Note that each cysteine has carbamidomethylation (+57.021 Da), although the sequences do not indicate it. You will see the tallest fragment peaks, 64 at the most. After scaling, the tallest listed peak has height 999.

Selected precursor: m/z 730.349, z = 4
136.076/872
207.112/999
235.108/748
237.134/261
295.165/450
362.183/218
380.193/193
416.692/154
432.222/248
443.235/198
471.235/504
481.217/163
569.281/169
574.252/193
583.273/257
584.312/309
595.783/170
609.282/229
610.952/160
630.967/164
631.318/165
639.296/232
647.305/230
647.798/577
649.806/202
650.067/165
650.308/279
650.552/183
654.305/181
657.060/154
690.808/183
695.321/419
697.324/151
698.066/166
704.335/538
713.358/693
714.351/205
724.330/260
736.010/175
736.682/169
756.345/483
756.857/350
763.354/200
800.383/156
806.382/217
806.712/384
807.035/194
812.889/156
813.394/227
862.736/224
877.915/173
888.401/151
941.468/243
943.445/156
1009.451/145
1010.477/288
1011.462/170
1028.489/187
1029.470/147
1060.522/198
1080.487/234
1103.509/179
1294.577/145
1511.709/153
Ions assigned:
295.17: y2 +YI
432.22: y3 +H
631.32: y5 +QA
1060.52: y9
1511.71: y13
756.35: y13^2
812.89: y14^2 +L
630.97: y16^3 +HE
1103.51: y19^2 +PMS
736.01: y19^3
235.11: b2 +SF
471.24: b4 +VH
584.31: b5 +L
713.36: b6 +E
941.47: b8 +PM
1028.49: b9 +S
583.27: b10^2 +H
1294.58: b11 +E
647.80: b11^2
704.34: b12^2 +L
763.35: b20^3
1010.48: b9-H2O
207.11: a2
237.13: internal VH
362.18: internal HLE-H2O
380.19: internal HLE
695.32: internal PMSHEL
136.08: immonium Y
813.39: y14^2 iso1
Peptide: SFVHLEPMSHELPCGHTQTVQAHYI
Confidence: confident, 99%
Other contenders: -
Molecular formula: C129H192N36O38S2 | Bond coverage: 13 of 24 | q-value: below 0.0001 | Source protein: Alpha-2-macroglobulin (A2M, P01023) | Location: 457-481 | Specificity: one end was not made by the enzyme

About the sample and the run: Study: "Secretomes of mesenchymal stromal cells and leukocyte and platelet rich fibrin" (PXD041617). Origin (species): Homo sapiens. The sample: material: L-PRF conditioned medium; extract: conditioned medium, 3 kDa ultrafiltration. The enzyme used for digestion was trypsin. MS instrument: LTQ Orbitrap Elite | fragmentation: HCD.